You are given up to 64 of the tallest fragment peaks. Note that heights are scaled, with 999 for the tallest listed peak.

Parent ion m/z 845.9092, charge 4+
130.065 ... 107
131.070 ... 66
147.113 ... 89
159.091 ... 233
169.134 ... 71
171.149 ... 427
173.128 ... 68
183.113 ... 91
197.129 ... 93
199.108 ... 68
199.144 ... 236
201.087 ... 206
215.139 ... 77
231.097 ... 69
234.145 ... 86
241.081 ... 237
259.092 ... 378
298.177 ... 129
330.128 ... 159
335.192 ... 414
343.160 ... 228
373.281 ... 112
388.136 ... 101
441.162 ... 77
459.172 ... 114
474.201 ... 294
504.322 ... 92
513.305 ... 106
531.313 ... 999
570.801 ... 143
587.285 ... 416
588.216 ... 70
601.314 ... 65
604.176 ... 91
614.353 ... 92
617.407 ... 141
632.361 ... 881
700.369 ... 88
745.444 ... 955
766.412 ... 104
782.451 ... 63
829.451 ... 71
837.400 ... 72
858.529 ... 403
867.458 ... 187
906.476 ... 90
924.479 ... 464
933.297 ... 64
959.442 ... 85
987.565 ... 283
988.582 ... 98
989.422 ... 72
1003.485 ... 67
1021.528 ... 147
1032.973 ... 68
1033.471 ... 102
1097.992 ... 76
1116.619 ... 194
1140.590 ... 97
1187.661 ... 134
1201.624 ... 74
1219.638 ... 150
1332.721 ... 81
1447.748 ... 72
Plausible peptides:
* VVSTLHETGPPTLDDDEEEEAEEIITPVTSK | 0.99
PTMs: none
Calculated mass: 3379.6042 Da
Mass error: +1.0 ppm
Bond coverage: 19 of 30
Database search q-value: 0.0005
Residues the ladder does not order: S3-E7, P11-T12, D15-E19, P27-V28
Annotation:
  147.113 y1
  234.145 y2
  335.192 y3
  531.313 y5
  632.361 y6
  745.444 y7
  858.529 y8
  987.565 y9
  1116.619 y10
  1187.661 y11
  199.144 b2
  766.412 b7
  867.458 b8
  924.479 b9
  1021.528 b10
  1219.638 b12
  1332.721 b13
  1447.748 b14
  1032.973 b19 2+
  513.305 y5-H2O
  614.353 y6-H2O
  906.476 b9-H2O
  1201.624 b12-H2O
  601.314 b12-H2O 2+
  959.442 b18-H2O 2+
  171.149 a2
  169.134 internal-PV-CO
  197.129 internal-PV
  199.108 internal-PT
  201.087 internal-EA
  215.139 internal-TL
  231.097 internal-ET
  241.081 internal-EE-H2O
  259.092 internal-EE
  298.177 internal-TPV
  330.128 internal-EEA
  388.136 internal-EEE
  459.172 internal-LDDD
  1033.471 b19 2+ iso1

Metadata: Material from Marchantia polymorpha was analysed. The digestion used trypsin. The instrument was Orbitrap Exploris 480, and the fragmentation method was HCD.